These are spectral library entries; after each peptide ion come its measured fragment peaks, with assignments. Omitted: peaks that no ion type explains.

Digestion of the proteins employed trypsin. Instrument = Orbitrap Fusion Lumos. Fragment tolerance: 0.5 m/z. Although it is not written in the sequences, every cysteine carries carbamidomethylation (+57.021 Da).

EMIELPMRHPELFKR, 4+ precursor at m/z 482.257
656.10: 1000 (y10(2+));
437.64: 415 (y10(3+));
556.16: 348 (y13(3+));
475.60: 285 (y11(3+));
777.16: 277 (y12(2+));
518.42: 271 (y12(3+));
712.63: 260 (y11(2+));
395.45: 257 (y6(2+));
243.16: 115 (b2-18);
563.42: 82 (y4);
607.56: 78 (y9(2+));
789.49: 66 (y6);
692.41: 48 (y5);
175.20: 33 (y1);
450.31: 32 (y3);
233.24: 31 (a2);
564.52: 12 (y4 isotope)
Probability: 0.99

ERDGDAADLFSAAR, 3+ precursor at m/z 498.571
830.37: 1000 (b8);
551.32: 725 (y5);
404.30: 477 (y4);
943.46: 315 (b9);
644.29: 266 (b6);
779.45: 201 (y7);
715.36: 156 (b7);
573.26: 151 (b5);
664.45: 146 (y6);
317.27: 84 (y3);
812.37: 68 (b8-18);
626.30: 53 (b6-18);
533.31: 52 (y5-18);
415.61: 45 (b8(2+));
175.20: 38 (y1);
276.32: 37 (y5(2+));
201.24: 32 (b3(2+));
229.16: 31 (y2-17);
463.26: 31 (b9-18(2+));
555.28: 30 (b5-18);
358.25: 28 (b7(2+));
387.24: 28 (y4-17);
322.75: 27 (b6(2+));
246.17: 25 (y2);
925.49: 24 (b9-18);
472.30: 21 (b9(2+));
534.42: 14 (y5-18 isotope)
Probability: 0.99